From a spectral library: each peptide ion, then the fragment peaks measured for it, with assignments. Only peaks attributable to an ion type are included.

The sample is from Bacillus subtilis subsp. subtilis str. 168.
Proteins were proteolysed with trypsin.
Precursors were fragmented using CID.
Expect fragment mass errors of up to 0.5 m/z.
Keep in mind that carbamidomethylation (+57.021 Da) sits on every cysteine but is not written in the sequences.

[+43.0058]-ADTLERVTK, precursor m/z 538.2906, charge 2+
230.1	80	b2
248.2	124	y2
313.1	182	b3-H2O
331.1	94	b3
347.3	48	y3
423.9	999	y7^2
426.3	143	b4-H2O
444.3	44	b4
481.5	410	y8^2
503.3	364	y4
504.3	134	y4 isotope
529.2	602	precursor-H2O^2
632.4	468	y5
633.4	106	y5 isotope
729.5	138	b6
730.5	50	b6 isotope
745.5	244	y6
746.6	90	y6 isotope
828.6	293	b7 or y7-H2O
846.6	89	y7
847.6	50	y7 isotope
929.6	381	b8
930.6	195	b8 isotope
Conf.: probable, 90%

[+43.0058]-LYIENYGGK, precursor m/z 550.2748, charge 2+
320.1	437	b2
424.3	99	y4
433.2	415	b3
472.3	106	y8^2
538.3	363	y5
541.1	558	precursor-H2O^2
667.4	999	y6
676.4	76	b5
780.5	695	y7
839.4	56	b6
896.4	59	b7
943.5	545	y8
Conf.: probable, 90%

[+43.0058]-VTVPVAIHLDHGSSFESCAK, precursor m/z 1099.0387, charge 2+
378.2	69	y3
465.3	74	y4
539.5	72	b5
594.3	115	y5
706.5	99	b7-NH3
741.6	101	y6
828.5	81	y7
830.1	342	y15^2
928.2	999	y17^2
972.5	279	y9
1028.3	799	y19^2
1109.6	345	y10
1206.5	101	y11-H2O
1224.6	327	y11
1282.8	79	b12
1337.8	102	y12
1474.9	745	y13
1587.9	277	y14
1855.0	473	y17
1855.9	142	y17 isotope
Conf.: probable, 85%